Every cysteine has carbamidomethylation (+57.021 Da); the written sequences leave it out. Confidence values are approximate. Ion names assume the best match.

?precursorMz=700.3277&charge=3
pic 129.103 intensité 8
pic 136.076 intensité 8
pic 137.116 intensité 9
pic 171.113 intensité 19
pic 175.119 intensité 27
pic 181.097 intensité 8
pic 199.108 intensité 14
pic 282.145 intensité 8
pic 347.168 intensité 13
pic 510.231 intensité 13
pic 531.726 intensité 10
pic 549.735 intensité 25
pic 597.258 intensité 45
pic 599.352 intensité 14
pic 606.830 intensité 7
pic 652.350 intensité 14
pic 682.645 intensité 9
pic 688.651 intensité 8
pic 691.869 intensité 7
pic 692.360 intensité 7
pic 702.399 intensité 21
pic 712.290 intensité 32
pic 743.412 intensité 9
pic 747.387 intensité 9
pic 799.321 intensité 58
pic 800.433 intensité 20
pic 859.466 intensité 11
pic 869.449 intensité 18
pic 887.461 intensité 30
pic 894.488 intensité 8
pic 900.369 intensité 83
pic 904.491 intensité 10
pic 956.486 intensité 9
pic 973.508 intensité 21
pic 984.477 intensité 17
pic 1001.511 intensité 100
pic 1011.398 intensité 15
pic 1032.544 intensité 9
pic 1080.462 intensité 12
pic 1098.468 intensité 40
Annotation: imm Y 136.076; PT-CO internal 171.113; y1 175.119; PT-H2O internal 181.097; PT internal 199.108; y3 347.168; y4 510.231; y10++ 549.735; y5 597.258; b5 599.352; y6 712.290; b7 743.412; y7 799.321; b8 800.433; a9 859.466; b9-H2O 869.449; b9 887.461; y8 900.369; a10 973.508; b10-NH3 984.477; b10 1001.511; y10-H2O 1080.462; y10 1098.468
Suggested sequence: LSRLESGGSNPTTSDSYGDR
ID confidence: confident, 99%
Next best: none close
Mods: none
Mass error: +2.4 ppm
Matched intensity: 79%
Bonds covered: 12 of 19
Protein's organism: Homo sapiens
Order not fixed by the main ion series: L1-E5, S6-G7, P11-T12, G18-D19

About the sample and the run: The sample was taken from Homo sapiens. The sample: material: prostate tissue, FFPE radical prostatectomy; extract: whole cell protein extract, FASP digest; method: super-SILAC spike-in, SAX fractionation, Q Exactive. The proteins underwent trypsin digestion. For these spectra the fragmentation method was HCD.